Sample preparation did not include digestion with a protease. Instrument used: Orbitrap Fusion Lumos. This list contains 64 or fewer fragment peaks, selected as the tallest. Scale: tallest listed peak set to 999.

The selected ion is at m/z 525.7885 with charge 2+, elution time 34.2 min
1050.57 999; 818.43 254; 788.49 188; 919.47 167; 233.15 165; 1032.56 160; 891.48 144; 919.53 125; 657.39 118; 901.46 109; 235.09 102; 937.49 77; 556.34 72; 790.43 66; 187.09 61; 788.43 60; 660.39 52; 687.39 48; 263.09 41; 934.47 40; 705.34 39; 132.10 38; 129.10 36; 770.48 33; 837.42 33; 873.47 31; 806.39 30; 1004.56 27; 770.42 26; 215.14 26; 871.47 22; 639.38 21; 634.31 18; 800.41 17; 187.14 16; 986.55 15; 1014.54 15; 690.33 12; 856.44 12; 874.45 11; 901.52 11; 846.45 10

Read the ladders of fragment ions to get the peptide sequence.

Precursor: m/z 525.7885; charge: 2+; neutral mass: 1049.562 Da.

y-ion series, C-terminus onward, starting at 19.018 (water plus a proton):
y1 132.10: +113.08 = L/I
y2 233.15: +101.05 = T
y 660.39: +427.24 = a gap (residues unknown)
y 788.49: +128.10 = K
y 919.53: +131.04 = M
The last y ion falls 131.04 short of MH+, which corresponds to M

We read the b series from the N-terminus, starting from a proton (1.007):
b2 263.09: +262.08 = possibly D + F, or M + M
b 634.31: +371.22 = a gap (residues unknown)
b 705.34: +71.03 = A
b 818.43: +113.09 = L/I
b 919.47: +101.04 = T
Interval from the last b ion to the full peptide (MH+ less H2O): 113.09 = L/I

The complement of y 660.39 lies 243.12 from b 634.31: possibly D + K, or R + S

These singly charged ions give only part of the sequence: MMK[243.12]ALTL. L stands for leucine or isoleucine, which have the same mass.

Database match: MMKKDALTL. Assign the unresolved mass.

KD weighs 243.122, for the gap of 243.12.
Its calculated mass is 1049.561 Da, and the precursor gives 1049.562.

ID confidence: confident
Peaks accounted for: y1 at 132.10, y2-H2O at 215.14, y2 at 233.15, a2 at 235.09, b2 at 263.09, b5 at 634.31, y6 at 660.39, b6 at 705.34, y7-H2O at 770.48, y7 at 788.49, a7 at 790.43, b7-H2O at 800.41, b7 at 818.43, a8 at 891.48, b8-H2O at 901.46, y8-H2O at 901.52, b8 at 919.47, y8 at 919.53, p at 1050.57